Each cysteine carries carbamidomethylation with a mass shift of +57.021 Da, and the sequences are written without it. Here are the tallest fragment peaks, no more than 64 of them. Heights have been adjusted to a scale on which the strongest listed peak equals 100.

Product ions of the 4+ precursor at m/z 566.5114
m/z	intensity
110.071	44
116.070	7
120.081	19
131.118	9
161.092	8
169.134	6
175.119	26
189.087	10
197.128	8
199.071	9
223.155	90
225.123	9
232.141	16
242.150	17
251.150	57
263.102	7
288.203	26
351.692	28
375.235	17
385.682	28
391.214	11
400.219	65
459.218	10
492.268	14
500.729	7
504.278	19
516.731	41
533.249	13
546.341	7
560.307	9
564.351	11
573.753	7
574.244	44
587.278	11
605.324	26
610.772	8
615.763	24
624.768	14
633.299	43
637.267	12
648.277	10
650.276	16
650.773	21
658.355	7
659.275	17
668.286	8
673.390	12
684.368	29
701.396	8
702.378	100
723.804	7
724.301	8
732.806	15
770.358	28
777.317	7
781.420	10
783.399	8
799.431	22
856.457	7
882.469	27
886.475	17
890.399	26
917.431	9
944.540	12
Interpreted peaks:
175.119 → y1
375.235 → y3
504.278 → y4
605.324 → y5
702.378 → y6
351.692 → y6^2+
799.431 → y7
400.219 → y7^2+
633.299 → b5
770.358 → b6
385.682 → b6^2+
917.431 → b7
459.218 → b7^2+
516.731 → b8^2+
574.244 → b9^2+
624.768 → b10^2+
668.286 → b11^2+
732.806 → b12^2+
684.368 → y6-18
781.420 → y7-18
391.214 → y7-18^2+
615.763 → b10-18^2+
659.275 → b11-18^2+
723.804 → b12-18^2+
161.092 → int(TS-28)
189.087 → int(TS)
263.102 → int(DF)
110.071 → imm. H
120.081 → imm. F
724.301 → b12-18^2+ iso1
Likeliest peptide: N(deam)RDFVHFDDTSEPPTETVR
Posterior probability: 80%

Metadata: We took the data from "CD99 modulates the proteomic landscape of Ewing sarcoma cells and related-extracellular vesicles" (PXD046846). Organism of origin: Homo sapiens. Vesicles precipitated from 24 h conditioned medium (vesicle-depleted serum) with ExoQuick-TC, desalted, RIPA lysis, acetone precipitation, reduction/alkylation, trypsin digestion; C18 UHPLC, Q Exactive Plus, positive mode, data-dependent top 10 HCD, label-free MaxQuant quantification. Experimental condition: strain: TC-71; material: extracellular vesicles from cell culture medium; health: Ewing sarcoma; medium: IMDM with 10% vesicle-depleted fetal bovine serum; time: 24 h conditioning; extract: RIPA lysate, tryptic digest. Enzyme: trypsin.